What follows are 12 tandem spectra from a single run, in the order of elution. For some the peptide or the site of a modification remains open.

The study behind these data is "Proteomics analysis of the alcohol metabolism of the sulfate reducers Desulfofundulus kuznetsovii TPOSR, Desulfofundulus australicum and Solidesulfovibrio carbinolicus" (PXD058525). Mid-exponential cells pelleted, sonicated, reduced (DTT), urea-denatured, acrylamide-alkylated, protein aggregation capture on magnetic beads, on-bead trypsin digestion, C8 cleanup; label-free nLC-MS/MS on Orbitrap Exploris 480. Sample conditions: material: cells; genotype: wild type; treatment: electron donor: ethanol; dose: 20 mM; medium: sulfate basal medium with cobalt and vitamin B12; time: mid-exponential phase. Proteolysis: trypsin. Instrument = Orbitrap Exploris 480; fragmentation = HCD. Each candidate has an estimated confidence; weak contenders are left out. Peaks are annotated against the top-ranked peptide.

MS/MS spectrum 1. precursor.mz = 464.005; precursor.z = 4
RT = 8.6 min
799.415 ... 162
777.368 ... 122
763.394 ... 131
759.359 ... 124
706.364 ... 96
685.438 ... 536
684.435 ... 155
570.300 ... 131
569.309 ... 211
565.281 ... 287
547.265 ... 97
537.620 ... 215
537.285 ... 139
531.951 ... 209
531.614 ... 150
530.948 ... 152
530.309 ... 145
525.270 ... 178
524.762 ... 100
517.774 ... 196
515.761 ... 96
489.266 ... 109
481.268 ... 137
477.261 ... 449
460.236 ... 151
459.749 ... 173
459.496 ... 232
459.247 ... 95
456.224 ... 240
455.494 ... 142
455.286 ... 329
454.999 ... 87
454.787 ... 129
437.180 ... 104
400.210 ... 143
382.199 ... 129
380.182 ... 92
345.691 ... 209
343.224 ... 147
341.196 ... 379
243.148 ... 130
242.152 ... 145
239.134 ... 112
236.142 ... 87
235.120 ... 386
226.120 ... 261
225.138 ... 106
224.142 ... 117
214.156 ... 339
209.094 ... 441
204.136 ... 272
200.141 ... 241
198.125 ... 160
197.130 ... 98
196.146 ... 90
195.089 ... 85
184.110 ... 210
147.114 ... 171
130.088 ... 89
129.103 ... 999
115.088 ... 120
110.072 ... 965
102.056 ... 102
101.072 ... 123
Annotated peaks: nothing assigned
Possible sequences: no peptide assigned

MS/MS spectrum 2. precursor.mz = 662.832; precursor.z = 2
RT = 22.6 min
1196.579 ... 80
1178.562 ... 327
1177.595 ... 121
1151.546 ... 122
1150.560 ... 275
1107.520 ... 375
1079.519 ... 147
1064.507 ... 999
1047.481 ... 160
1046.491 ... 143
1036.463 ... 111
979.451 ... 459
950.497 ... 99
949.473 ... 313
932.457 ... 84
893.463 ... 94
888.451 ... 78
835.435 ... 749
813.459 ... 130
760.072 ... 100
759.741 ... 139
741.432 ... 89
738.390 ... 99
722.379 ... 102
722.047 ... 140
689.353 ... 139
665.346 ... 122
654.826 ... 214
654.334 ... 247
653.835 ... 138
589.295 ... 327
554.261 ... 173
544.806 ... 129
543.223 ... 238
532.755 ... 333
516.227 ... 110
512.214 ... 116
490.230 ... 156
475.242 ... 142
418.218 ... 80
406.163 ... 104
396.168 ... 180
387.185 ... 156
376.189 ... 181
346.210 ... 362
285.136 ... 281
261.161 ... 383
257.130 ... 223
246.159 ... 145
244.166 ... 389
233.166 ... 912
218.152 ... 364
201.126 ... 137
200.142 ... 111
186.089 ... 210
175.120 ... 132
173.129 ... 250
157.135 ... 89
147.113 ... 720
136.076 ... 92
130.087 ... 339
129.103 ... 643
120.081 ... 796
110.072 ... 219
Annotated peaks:
| m/z | ion |
|---|---|
| 120.08 | imm. F |
| 129.10 | y1-H2O |
| 130.09 | y1-NH3 |
| 147.11 | y1 |
| 200.14 | y2-H2O |
| 201.13 | y2-NH3 |
| 218.15 | y2 |
| 233.17 | a2 |
| 261.16 | b2 |
| 346.21 | y4 |
| 376.19 | b3 |
| 418.22 | y9++ |
| 475.24 | y10++ |
| 490.23 | b4 |
| 532.76 | y11++ |
| 554.26 | y6 |
| 589.30 | y12++ |
| 653.84 | p-H2O++ |
| 738.39 | y8 |
| 835.44 | y9 |
| 932.46 | y10-NH3 |
| 949.47 | y10 |
| 979.45 | b9 |
| 1036.46 | b10 |
| 1046.49 | y11-H2O |
| 1047.48 | y11-NH3 |
| 1064.51 | y11 |
| 1079.52 | a11 |
| 1107.52 | b11 |
| 1150.56 | a12 |
| 1177.60 | y12 |
| 1178.56 | b12 |
Possible sequences: {"FLDNPALADGAAK with a sodium ion in place of a proton (+21.982 Da); the site is not settled": "high, 90%"}
Protein match: Hydrogenase (C3Y92_00580, A0A4P6HFE0)

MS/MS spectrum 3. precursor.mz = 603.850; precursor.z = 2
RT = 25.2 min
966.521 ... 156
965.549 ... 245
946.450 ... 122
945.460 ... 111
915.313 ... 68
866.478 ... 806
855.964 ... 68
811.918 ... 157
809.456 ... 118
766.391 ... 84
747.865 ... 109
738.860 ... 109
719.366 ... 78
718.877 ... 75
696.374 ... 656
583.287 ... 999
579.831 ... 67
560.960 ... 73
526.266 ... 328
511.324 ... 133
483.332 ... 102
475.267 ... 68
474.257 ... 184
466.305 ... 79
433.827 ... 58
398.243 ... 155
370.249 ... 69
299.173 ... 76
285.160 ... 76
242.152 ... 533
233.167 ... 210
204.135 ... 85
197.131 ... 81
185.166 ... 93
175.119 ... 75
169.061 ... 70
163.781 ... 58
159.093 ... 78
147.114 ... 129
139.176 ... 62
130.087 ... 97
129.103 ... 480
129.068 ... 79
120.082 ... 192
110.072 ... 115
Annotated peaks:
| m/z | ion |
|---|---|
| 129.07 | b2 |
| 129.10 | y1-H2O |
| 130.09 | y1-NH3 |
| 147.11 | y1 |
| 204.14 | y2 |
| 242.15 | b3 |
| 370.25 | a5 |
| 398.24 | b5 |
| 483.33 | a6 |
| 511.32 | b6 |
| 526.27 | y6 |
| 583.29 | y7 |
| 696.37 | y8 |
| 809.46 | y9 |
| 866.48 | y10 |
| 965.55 | y11 |
Possible sequences: {"GAIVGIIGPN[-17.0265]GAGK": "moderate, 70%"}

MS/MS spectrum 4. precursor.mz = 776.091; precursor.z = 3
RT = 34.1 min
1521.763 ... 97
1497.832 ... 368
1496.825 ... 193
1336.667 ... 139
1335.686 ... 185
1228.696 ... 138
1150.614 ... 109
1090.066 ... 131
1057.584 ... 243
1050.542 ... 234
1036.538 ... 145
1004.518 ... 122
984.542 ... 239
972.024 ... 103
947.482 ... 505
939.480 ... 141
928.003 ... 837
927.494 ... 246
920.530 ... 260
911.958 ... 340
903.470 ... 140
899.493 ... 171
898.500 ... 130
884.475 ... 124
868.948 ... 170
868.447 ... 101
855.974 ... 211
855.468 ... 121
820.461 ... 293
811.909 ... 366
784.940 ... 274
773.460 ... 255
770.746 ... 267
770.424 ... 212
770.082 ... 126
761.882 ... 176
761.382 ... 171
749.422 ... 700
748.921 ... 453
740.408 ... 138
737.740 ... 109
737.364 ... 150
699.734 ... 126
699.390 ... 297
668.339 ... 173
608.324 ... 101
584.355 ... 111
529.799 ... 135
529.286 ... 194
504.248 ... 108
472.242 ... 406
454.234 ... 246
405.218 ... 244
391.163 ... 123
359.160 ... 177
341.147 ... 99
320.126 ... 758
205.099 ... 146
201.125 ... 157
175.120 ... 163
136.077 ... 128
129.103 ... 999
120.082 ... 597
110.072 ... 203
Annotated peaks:
| m/z | ion |
|---|---|
| 110.07 | imm. H |
| 120.08 | imm. F |
| 175.12 | y1 |
| 341.15 | b3-H2O |
| 359.16 | b3 |
| 454.23 | b4-H2O |
| 472.24 | b4 |
| 529.29 | y9++ |
| 740.41 | y14-NH3++ |
| 748.92 | y14++ |
| 749.42 | y14++ M+1 |
| 770.08 | p-NH3+++ |
| 773.46 | y7 |
| 855.47 | y17++ |
| 855.97 | y17++ M+1 |
| 920.53 | y8 |
| 927.49 | y19++ |
| 928.00 | y19++ M+1 |
| 1057.58 | y9 |
| 1496.83 | y14 |
| 1497.83 | y14 M+1 |
Possible sequences: {"DDKLGSAAAPTAGLHFTEALLAR selected as M+1": "high, 90%"}
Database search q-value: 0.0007
Protein match: S-adenosylmethionine:tRNA ribosyltransferase-isomerase (queA, A0A4P6HNZ0)

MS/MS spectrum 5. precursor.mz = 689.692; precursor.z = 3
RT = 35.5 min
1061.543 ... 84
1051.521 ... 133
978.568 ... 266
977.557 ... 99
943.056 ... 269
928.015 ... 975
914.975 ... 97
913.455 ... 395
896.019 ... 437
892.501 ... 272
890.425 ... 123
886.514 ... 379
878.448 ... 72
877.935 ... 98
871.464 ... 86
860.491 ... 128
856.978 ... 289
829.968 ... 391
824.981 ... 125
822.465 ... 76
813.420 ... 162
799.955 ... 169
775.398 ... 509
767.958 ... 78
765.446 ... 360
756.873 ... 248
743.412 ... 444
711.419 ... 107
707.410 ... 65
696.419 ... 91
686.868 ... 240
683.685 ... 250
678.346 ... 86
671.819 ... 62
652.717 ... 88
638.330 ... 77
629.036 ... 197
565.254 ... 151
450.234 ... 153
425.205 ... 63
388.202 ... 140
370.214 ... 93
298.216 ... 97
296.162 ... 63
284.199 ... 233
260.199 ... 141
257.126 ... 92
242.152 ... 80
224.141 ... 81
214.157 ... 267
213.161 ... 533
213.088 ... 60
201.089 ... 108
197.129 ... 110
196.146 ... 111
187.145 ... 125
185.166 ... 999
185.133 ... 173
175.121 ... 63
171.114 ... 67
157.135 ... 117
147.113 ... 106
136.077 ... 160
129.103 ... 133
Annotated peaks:
| m/z | ion |
|---|---|
| 136.08 | imm. Y |
| 175.12 | y1 |
| 214.16 | a2 |
| 224.14 | b2-H2O |
| 242.15 | b2 |
| 284.20 | LGI internal |
| 296.16 | b3-NH3 |
| 388.20 | y7++ |
| 425.21 | b4-NH3 |
| 450.23 | y4 |
| 565.25 | y5 |
| 671.82 | y12++ |
| 678.35 | y6 |
| 683.69 | p-H2O+++ |
| 707.41 | b7-H2O |
| 756.87 | y14++ |
| 775.40 | y7 |
| 813.42 | y15++ |
| 871.46 | b8-NH3 |
| 877.94 | y16++ |
| 913.46 | y17++ |
Possible sequences: {"QIAELGIYPAVDPLDSTSR plus a sodium ion in place of a proton (+21.982 Da), site not determined": "high, 90%"}

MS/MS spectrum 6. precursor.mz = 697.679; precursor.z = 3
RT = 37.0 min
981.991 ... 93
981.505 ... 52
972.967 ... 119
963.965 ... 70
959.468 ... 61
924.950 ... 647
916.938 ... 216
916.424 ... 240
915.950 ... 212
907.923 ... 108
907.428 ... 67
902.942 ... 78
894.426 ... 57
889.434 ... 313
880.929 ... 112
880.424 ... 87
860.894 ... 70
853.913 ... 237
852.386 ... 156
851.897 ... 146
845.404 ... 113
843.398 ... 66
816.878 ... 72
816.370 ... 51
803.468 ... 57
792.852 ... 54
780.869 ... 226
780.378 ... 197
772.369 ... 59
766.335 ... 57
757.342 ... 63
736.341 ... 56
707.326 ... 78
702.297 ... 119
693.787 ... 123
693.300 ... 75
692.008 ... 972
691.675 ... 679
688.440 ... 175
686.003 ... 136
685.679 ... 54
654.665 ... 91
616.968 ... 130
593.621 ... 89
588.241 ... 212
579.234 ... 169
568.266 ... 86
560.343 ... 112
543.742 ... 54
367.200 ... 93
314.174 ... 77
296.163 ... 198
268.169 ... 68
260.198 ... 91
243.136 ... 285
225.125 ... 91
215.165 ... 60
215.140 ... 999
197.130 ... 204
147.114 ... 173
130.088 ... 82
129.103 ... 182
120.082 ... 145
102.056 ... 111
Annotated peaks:
| m/z | ion |
|---|---|
| 102.06 | a1 |
| 120.08 | imm. F |
| 129.10 | y1-H2O |
| 130.09 | y1-NH3 |
| 147.11 | y1 |
| 215.14 | a2 |
| 225.13 | b2-H2O |
| 243.14 | b2 |
| 260.20 | y2 |
| 296.16 | b3-H2O |
| 314.17 | b3 |
| 367.20 | b4-H2O |
| 560.34 | y5 |
| 616.97 | y17+++ |
| 654.67 | y18+++ |
| 688.44 | y6 |
| 691.68 | p-H2O+++ |
| 692.01 | p-NH3+++ |
| 736.34 | y13-NH3++ |
| 757.34 | b14-H2O++ |
| 780.38 | y14++ |
| 792.85 | b15-H2O++ |
| 803.47 | y7 |
| 845.40 | y15-NH3++ |
| 852.39 | b16++ |
| 853.91 | y15++ |
| 880.42 | y16-H2O++ |
| 880.93 | y16-H2O++ M+1 |
| 889.43 | y16++ |
| 915.95 | y17-H2O++ |
| 916.42 | b17++ |
| 924.95 | y17++ |
| 963.97 | b18-H2O++ |
| 972.97 | b18++ |
Possible sequences: {"ELAAFAQFGSDLDKATQLK plus a calcium ion in place of two protons (+37.947 Da), site not determined": "high, 90%"}
Protein match: ATP synthase subunit alpha (atpA, A0A4P6HP40)

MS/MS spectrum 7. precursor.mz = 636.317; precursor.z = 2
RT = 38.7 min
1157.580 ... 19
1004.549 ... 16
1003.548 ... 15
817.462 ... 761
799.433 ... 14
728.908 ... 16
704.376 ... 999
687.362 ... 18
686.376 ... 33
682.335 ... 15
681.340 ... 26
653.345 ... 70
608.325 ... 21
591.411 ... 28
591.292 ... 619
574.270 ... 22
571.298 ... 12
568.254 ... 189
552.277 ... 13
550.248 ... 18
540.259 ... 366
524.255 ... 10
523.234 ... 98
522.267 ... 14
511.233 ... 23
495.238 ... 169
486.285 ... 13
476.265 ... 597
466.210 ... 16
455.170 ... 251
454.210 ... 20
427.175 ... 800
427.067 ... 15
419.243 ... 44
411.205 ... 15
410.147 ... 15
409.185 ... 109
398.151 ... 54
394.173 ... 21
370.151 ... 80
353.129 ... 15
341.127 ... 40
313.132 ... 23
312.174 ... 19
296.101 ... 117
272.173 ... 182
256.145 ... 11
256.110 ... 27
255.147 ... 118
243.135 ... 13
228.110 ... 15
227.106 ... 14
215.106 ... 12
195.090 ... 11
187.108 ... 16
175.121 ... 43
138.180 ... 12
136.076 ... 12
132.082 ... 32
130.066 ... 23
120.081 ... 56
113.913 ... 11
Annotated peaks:
| m/z | ion |
|---|---|
| 120.08 | imm. F |
| 175.12 | y1 |
| 255.15 | y2-NH3 |
| 272.17 | y2 |
| 341.13 | N[-17.0265]GW internal |
| 398.15 | GN[-17.0265]GW internal |
| 419.24 | y3 |
| 427.18 | a5 |
| 454.21 | N[-17.0265]GWL internal |
| 455.17 | b5 |
| 476.27 | y4 |
| 522.27 | y9-NH3++ |
| 540.26 | a6 |
| 550.25 | b6-H2O |
| 568.25 | b6 |
| 574.27 | y5-NH3 |
| 591.29 | y5 |
| 653.35 | a7 |
| 681.34 | b7 |
| 704.38 | y6 |
| 817.46 | y7 |
| 1003.55 | y8 |
| 1004.55 | y8 M+1 |
| 1157.58 | y10 |
Possible sequences: {"GGN[-17.0265]GWLLDGFPR": "moderate, 70%"}

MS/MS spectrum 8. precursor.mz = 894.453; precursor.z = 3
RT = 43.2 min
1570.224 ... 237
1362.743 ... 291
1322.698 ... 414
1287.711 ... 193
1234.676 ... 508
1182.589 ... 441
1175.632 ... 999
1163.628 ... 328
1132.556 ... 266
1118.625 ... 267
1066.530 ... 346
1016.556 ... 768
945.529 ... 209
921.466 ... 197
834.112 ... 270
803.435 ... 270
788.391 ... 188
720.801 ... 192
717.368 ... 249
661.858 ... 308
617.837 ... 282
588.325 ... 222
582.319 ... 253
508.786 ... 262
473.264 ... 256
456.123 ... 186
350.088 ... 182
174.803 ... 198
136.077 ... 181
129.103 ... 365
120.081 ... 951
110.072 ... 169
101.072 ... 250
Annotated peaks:
| m/z | ion |
|---|---|
| 110.07 | imm. H |
| 120.08 | imm. F |
| 473.26 | y9++ |
| 508.79 | y10++ |
| 921.47 | y18++ |
| 945.53 | y9 |
| 1016.56 | y10 |
| 1182.59 | b22++ |
Possible sequences: {"DGHIVWMSHGDKVMAAPEGFVVAAR selected as M+1": "very low, 35%"}

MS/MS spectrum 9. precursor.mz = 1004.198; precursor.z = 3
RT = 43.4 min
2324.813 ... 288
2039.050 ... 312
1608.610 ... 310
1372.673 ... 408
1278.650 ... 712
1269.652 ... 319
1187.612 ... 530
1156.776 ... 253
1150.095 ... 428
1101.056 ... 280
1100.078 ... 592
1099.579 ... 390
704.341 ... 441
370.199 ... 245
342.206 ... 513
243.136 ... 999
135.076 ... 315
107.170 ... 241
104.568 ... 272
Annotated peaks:
| m/z | ion |
|---|---|
| 243.14 | b2 |
| 342.21 | b3 |
| 704.34 | y7 |
| 1099.58 | y21++ |
| 1100.08 | y21++ M+1 |
| 1187.61 | y12 |
| 1269.65 | y24-NH3++ |
| 1372.67 | y14 |
Possible sequences: {"LEVLEEVGLEYLHLGQPATTLSGGEAQR selected as M+1": "low, 60%"}

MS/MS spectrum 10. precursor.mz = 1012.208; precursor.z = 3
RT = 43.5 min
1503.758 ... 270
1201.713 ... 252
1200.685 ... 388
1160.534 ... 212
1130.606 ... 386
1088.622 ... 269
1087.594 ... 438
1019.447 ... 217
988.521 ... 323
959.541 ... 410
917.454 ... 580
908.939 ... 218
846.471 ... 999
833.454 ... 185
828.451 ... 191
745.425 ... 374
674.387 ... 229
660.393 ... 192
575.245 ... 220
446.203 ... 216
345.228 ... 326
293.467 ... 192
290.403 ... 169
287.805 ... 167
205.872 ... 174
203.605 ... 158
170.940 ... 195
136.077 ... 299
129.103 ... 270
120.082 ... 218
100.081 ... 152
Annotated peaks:
| m/z | ion |
|---|---|
| 136.08 | imm. Y |
| 345.23 | y3 |
| 446.20 | PAYN internal |
| 575.25 | PAYNE internal |
| 674.39 | y6 |
| 745.43 | y7 |
| 828.45 | y8-H2O |
| 846.47 | y8 |
| 908.94 | y17-NH3++ |
| 917.45 | y17++ |
| 959.54 | y9 |
| 988.52 | b9 |
| 1087.59 | b10 |
| 1130.61 | y11 |
| 1200.69 | b11 |
Possible sequences: {"MKNAMLLSVVIPAYNEEGNITATIDGIR selected as M+1": "high, 90%"}
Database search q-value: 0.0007
Protein match: Cell wall biosynthesis glycosyltransferase (C3Y92_18885, A0A4P6HPG5)

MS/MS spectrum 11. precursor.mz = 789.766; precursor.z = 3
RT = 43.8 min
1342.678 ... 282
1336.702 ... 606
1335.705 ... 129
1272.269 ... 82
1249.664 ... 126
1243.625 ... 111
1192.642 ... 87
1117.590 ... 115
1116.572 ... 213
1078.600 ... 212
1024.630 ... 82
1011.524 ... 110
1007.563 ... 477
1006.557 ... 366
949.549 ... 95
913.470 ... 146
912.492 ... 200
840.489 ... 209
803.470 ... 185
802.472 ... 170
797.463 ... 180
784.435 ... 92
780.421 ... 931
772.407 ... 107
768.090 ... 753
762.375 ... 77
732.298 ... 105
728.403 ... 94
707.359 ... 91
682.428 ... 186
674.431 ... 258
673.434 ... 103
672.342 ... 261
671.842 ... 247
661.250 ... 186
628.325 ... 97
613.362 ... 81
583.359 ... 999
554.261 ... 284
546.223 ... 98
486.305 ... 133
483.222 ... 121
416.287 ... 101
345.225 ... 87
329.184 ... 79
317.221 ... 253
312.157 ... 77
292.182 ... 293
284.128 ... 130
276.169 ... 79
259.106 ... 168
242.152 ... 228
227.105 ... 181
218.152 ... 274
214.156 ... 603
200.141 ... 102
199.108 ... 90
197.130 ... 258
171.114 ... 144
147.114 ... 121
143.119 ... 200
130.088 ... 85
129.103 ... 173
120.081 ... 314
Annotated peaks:
| m/z | ion |
|---|---|
| 120.08 | imm. F |
| 143.12 | a2 |
| 171.11 | b2 |
| 276.17 | y2 |
| 284.13 | PEG internal |
| 292.18 | y5++ |
| 312.16 | DVP internal |
| 486.31 | y4 |
| 546.22 | PEGFD internal |
| 583.36 | y5 |
| 613.36 | b6 |
| 661.25 | PEGFDD internal |
| 671.84 | y12++ |
| 672.34 | y12++ M+1 |
| 682.43 | y6 |
| 707.36 | y13++ |
| 780.42 | y7-NH3 |
| 797.46 | y7 |
| 840.49 | b8 |
| 912.49 | y8 |
| 1024.63 | b10 |
| 1116.57 | y10 |
| 1342.68 | y12 |
Possible sequences: {"AVLTDLNILAPEGFDDVPPITR selected as M+1": "very high, 99%"}
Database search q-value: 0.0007
Protein match: Anthranilate synthase component I (C3Y92_17745, A0A4P6HU30)

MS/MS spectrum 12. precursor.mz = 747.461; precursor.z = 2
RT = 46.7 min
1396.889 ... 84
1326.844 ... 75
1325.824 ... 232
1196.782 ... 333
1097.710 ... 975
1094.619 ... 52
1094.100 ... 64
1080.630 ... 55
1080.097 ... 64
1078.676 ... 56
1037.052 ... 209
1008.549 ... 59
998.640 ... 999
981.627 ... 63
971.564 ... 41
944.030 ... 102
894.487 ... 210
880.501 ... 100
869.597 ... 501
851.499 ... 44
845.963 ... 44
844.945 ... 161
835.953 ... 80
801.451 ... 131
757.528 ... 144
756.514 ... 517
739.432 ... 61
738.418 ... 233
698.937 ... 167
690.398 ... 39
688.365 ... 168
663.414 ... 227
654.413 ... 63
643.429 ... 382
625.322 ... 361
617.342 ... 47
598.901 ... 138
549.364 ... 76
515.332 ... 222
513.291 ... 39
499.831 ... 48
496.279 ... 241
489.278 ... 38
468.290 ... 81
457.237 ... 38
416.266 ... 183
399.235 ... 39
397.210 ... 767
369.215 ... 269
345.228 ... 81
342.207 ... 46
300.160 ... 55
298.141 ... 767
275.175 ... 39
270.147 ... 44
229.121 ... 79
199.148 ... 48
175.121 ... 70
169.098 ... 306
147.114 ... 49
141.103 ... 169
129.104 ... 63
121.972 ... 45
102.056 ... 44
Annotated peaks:
| m/z | ion |
|---|---|
| 102.06 | imm. E |
| 141.10 | a2 |
| 169.10 | b2 |
| 175.12 | y1 |
| 229.12 | EV internal |
| 270.15 | a3 |
| 298.14 | b3 |
| 300.16 | AEV internal |
| 342.21 | VEI internal |
| 345.23 | y3 |
| 369.22 | a4 |
| 397.21 | b4 |
| 399.24 | y4-NH3 |
| 416.27 | y4 |
| 496.28 | b5 |
| 499.83 | y9++ |
| 515.33 | y5 |
| 549.36 | y10++ |
| 598.90 | y11++ |
| 625.32 | b6 |
| 643.43 | y6 |
| 654.41 | y12-H2O++ |
| 663.41 | y12++ |
| 698.94 | y13++ |
| 738.42 | b7 |
| 756.51 | y7 |
| 851.50 | b8 |
| 869.60 | y8 |
| 981.63 | y9-NH3 |
| 998.64 | y9 |
| 1097.71 | y10 |
| 1196.78 | y11 |
| 1325.82 | y12 |
Possible sequences: {"PAEVVEIIKVAGLR": "very high, 99%"}
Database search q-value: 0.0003
Protein match: NADH-quinone oxidoreductase subunit F (C3Y92_00835, A0A4P6HFD4)